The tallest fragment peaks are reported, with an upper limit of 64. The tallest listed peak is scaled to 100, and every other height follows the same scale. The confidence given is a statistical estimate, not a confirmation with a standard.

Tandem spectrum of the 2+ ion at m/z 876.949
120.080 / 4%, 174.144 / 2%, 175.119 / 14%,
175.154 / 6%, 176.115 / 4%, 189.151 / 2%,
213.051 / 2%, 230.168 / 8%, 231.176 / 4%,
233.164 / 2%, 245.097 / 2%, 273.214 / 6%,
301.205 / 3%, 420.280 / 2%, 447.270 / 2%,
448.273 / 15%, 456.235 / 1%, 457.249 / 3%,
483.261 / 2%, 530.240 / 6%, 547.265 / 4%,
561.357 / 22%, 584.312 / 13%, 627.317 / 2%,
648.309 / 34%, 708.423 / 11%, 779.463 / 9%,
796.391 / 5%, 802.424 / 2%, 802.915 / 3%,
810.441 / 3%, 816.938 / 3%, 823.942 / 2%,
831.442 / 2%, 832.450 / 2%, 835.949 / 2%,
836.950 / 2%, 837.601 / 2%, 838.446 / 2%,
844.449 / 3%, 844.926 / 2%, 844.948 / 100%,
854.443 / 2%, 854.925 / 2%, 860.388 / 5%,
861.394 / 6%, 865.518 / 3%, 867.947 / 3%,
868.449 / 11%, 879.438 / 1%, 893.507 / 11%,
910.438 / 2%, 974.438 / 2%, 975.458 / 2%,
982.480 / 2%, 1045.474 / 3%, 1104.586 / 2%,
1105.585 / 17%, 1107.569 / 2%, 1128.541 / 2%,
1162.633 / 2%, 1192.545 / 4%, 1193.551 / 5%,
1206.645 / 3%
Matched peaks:
- immonium F, 120.080
- y1, 175.119
- intact tag, 230.168
- int PM(ox), 245.097
- a1, 273.214
- b1, 301.205
- a2, 420.280
- b2, 448.273
- y4-17, 530.240
- y4, 547.265
- b3, 561.357
- y5-64, 584.312
- y5, 648.309
- b4, 708.423
- b5, 779.463
- y7-64, 796.391
- prec-64^2+, 844.948
- y7, 860.388
- y7 13C, 861.394
- prec-18^2+, 867.947
- prec-17^2+, 868.449
- b6, 893.507
- y8-64, 910.438
- y8, 974.438
- y9, 1045.474
- b8, 1105.585
- y10-64, 1128.541
- y10, 1192.545
- y10 13C, 1193.551
- b9, 1206.645
Call: (tmt)-AFIFANPDTPM(ox)QR
Estimated probability: 99%
Formula: C76[13C]4H122N19[15N]O22S
Calculated mass: 1751.8868 Da
Share of listed intensity explained: 81%
Backbone bonds with an ion: 9 of 12
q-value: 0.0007
From protein: Neutral ceramidase (HaLaN_31708, A0A6A0AHQ7)
Protein positions: 31-43
Observed mass: 1751.883 Da

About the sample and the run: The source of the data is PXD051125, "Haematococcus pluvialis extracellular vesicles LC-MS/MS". The sample: organism: Haematococcus pluvialis; material: extracellular vesicles from culture medium; treatment: high light (350 µmol/m2/s) and sodium acetate (45 mM) stress; extract: exosome protein extraction kit, tryptic peptides; method: TMT labelling, HPLC fractionation, LC-MS/MS. The sample was digested using trypsin.